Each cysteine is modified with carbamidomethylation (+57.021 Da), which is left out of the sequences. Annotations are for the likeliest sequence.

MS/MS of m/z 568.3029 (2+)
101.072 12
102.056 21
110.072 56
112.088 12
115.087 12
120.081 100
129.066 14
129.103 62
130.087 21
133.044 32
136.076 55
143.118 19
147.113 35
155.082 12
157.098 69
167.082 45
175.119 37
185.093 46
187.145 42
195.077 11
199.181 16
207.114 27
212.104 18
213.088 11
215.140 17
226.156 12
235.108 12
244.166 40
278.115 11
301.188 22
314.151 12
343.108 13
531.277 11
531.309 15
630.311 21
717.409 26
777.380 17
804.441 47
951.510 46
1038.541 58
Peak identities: y1 +K (147.113), y2 +P (244.166), y4 +MR (531.309), y6 +SV (717.409), y7 +S (804.441), y8 +F (951.510), y9 +S (1038.541), b2 +PS (185.093), y1-H2O (129.103), y1-NH3 (130.087), y2-H2O (226.156), b2-H2O (167.082), b3-H2O (314.151), a2 (157.098), internal-SF-CO (207.114), internal-SF (235.108), imm. R-NH3 (112.088), imm. F (120.081)
Sequence: PSFSSVMRPK [confident]
Mods: none | Chemical formula: C50H82N14O14S | Error: +5.0 ppm | Matched intensity: 59% | Cleavages seen: 7 of 9 | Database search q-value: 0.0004 | Protein match: Carboxylic ester hydrolase (LOC100050685, A0A9L0SFT5) | Stretches of unproven order: S5-V6, M7-R8

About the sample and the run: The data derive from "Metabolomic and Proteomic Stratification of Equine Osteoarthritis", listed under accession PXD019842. Taxonomy: Equus caballus. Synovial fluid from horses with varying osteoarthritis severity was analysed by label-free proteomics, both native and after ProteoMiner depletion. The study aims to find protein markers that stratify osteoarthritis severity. Peptides were generated by digestion with trypsin. Measurements were performed with Q Exactive as the instrument.